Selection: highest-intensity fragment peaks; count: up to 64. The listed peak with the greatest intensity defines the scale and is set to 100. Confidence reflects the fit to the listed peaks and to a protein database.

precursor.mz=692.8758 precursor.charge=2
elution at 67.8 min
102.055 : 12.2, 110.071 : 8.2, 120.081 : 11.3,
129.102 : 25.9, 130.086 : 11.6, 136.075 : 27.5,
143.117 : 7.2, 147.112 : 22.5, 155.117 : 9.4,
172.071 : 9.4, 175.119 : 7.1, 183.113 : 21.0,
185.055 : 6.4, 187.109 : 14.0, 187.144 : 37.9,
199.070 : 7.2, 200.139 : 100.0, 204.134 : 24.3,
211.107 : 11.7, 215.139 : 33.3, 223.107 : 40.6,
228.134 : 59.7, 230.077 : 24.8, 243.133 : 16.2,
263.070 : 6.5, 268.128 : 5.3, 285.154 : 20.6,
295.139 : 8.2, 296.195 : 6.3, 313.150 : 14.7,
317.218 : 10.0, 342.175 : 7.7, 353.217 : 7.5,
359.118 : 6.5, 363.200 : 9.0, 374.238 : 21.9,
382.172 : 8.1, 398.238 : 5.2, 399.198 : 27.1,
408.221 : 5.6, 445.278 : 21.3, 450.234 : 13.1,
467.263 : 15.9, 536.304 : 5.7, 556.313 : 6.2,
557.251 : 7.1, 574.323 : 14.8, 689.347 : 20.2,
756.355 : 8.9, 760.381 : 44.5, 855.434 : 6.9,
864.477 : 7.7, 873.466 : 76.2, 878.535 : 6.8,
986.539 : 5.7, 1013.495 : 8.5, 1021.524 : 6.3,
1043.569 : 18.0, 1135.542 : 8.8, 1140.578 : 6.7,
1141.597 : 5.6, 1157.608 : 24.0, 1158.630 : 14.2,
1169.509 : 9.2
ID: NLNGILADEAGLGK, 0.99
Share of listed intensity explained: 58%
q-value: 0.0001
Species: Homo sapiens
Peak annotations:
200.139,a2
873.466,y9
228.134,b2
760.381,y8
399.198,b4
129.102,y1-H2O
204.134,y2
1157.608,y12
147.112,y1
374.238,y4
445.278,y5
285.154,internal-LNG
689.347,y7
1043.569,y11
574.323,y6
187.109,y2-NH3
102.055,E immonium
211.107,b2-NH3
130.086,y1-NH3
317.218,y3
172.071,internal-NG
382.172,b4-NH3
342.175,b3
1140.578,y12-NH3
556.313,y6-H2O
398.238,internal-LNGI

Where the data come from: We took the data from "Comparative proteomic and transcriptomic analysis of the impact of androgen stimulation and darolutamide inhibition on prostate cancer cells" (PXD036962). Source species: Homo sapiens. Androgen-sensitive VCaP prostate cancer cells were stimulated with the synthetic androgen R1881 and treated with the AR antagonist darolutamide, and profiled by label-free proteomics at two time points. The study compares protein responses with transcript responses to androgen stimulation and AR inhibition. Digestion of the proteins employed trypsin. Acquisition details: instrument Q Exactive Plus, fragmentation HCD.